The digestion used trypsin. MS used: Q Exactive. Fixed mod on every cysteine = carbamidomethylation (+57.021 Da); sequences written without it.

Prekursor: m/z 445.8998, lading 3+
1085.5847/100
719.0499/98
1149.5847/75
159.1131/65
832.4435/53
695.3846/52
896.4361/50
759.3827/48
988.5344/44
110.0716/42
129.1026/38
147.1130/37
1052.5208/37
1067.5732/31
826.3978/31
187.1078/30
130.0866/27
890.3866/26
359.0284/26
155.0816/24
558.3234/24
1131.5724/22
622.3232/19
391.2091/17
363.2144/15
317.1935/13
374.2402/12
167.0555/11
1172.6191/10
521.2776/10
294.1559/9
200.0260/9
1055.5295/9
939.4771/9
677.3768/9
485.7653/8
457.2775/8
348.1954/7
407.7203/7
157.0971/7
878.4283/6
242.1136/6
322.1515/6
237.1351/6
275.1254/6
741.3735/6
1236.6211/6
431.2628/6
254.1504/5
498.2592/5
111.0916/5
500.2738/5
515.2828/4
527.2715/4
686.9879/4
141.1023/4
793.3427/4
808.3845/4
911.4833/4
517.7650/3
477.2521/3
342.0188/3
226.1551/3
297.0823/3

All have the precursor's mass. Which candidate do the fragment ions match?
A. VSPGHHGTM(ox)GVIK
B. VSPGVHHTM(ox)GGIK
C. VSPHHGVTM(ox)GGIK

Answer: B

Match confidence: 0.99
Assignments: H immonium (110.07), y1-H2O (129.10), y1-NH3 (130.09), y1 (147.11), y3^2+ (159.11), b2 (187.11), int(SPG) (242.11), int(PGV) (254.15), int(GVH) (294.16), y4 (374.24), int(PGVH) (391.21), y5-CH4SO (457.28), y9^2+ (498.26), y10-H2O^2+ (517.77), y5 (521.28), y6-CH4SO (558.32), y6 (622.32), y7-CH4SO (695.38), y7-H2O (741.37), y7 (759.38), y8-CH4SO (832.44), y8-H2O (878.43), y8 (896.44), y10-CH4SO (988.53), y11-CH4SO (1085.58), y11-H2O (1131.57), y11 (1149.58), y12-CH4SO (1172.62), y12 (1236.62)